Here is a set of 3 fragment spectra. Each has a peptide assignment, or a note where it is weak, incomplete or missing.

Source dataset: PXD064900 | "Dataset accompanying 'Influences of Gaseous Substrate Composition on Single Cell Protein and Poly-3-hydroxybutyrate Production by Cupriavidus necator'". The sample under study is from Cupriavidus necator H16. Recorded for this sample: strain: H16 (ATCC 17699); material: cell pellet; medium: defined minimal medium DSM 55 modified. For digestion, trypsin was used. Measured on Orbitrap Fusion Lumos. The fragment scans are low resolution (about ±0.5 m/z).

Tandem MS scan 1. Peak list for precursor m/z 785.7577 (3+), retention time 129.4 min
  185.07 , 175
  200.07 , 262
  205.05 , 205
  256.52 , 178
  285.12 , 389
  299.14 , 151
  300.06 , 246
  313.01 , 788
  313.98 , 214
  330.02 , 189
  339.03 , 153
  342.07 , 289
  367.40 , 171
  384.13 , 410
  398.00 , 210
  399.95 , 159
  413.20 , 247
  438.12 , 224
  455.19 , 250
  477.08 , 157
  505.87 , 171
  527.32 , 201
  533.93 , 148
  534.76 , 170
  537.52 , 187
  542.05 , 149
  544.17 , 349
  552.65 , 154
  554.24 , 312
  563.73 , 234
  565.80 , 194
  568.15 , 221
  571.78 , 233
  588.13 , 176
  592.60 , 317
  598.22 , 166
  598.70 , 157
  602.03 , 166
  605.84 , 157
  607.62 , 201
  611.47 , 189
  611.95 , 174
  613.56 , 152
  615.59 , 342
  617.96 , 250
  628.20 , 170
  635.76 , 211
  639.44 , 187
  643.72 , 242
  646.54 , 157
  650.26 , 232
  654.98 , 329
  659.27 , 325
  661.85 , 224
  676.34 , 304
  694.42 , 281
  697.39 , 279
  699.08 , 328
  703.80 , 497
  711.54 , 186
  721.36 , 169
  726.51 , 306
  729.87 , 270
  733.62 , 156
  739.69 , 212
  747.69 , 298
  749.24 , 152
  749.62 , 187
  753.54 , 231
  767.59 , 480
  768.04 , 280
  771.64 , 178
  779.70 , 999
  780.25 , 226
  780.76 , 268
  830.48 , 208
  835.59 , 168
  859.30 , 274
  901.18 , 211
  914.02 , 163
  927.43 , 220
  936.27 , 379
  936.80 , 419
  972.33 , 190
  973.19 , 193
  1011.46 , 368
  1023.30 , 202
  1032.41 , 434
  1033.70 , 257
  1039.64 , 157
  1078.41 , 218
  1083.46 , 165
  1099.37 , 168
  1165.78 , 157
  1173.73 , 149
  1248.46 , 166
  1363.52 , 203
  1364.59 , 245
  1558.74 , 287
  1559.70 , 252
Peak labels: no assignments
Candidate peptides: no confident match

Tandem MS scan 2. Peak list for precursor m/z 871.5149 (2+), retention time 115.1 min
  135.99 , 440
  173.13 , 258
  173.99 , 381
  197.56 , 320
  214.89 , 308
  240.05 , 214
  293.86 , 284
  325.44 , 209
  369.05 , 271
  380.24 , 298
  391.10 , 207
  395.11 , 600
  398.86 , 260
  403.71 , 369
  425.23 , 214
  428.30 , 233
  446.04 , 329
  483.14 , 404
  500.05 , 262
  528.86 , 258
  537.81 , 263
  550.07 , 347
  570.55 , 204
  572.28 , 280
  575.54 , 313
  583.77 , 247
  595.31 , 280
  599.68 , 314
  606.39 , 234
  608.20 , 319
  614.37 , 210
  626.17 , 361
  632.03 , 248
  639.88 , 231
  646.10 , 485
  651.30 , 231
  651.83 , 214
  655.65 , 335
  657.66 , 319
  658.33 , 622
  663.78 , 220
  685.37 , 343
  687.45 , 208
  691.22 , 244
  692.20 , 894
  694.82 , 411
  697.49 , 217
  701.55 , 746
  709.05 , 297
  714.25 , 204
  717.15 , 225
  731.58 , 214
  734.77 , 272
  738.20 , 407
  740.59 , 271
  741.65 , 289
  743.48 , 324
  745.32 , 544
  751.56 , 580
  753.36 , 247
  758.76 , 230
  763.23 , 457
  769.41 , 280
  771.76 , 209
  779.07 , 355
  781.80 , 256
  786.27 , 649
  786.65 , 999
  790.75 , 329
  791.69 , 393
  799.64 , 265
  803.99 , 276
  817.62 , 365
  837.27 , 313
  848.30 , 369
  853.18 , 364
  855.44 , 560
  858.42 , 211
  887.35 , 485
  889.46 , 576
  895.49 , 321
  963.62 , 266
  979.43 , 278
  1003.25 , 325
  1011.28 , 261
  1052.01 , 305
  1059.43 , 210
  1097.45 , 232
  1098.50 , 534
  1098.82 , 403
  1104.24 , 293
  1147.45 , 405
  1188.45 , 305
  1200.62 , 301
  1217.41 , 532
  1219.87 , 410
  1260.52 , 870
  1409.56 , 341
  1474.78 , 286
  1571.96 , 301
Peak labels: no assignments
Candidate peptides: none found

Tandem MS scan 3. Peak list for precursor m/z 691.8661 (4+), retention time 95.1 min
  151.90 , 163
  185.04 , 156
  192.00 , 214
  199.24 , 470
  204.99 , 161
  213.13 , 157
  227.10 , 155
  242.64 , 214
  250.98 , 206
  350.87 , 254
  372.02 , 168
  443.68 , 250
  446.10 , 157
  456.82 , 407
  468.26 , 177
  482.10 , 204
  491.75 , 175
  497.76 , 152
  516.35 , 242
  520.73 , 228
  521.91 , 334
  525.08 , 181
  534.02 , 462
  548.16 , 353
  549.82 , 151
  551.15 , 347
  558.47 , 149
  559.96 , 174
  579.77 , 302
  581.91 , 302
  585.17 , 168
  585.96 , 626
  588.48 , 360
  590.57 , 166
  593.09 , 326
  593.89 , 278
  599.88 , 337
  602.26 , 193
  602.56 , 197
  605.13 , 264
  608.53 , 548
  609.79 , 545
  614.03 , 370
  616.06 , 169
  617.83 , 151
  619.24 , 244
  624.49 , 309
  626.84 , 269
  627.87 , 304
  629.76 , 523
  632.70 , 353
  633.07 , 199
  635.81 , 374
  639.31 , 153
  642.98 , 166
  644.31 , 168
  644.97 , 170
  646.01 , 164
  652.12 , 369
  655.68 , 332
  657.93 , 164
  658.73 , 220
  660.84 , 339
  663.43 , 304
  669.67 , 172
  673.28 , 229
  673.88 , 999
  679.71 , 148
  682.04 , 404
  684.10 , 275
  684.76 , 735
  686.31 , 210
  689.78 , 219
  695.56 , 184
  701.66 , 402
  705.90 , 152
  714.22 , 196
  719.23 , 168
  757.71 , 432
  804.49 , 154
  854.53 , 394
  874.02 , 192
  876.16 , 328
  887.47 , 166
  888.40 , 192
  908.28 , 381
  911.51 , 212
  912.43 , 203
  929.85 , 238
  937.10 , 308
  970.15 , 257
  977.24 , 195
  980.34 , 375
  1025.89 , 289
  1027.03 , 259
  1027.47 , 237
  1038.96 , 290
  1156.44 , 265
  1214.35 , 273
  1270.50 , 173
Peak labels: 887.47 (y8), 701.66 (y12++), 757.71 (y13++ +L), 581.91 (y15+++ +DL), 652.12 (y17+++ +PN), 1025.89 (y18++ +P), 585.17 (b7), 682.04 (b14++)
Candidate peptides:
- LKAASGGQPPNDLLDQRDQAVAELTR at M+1 (very weak, 30%)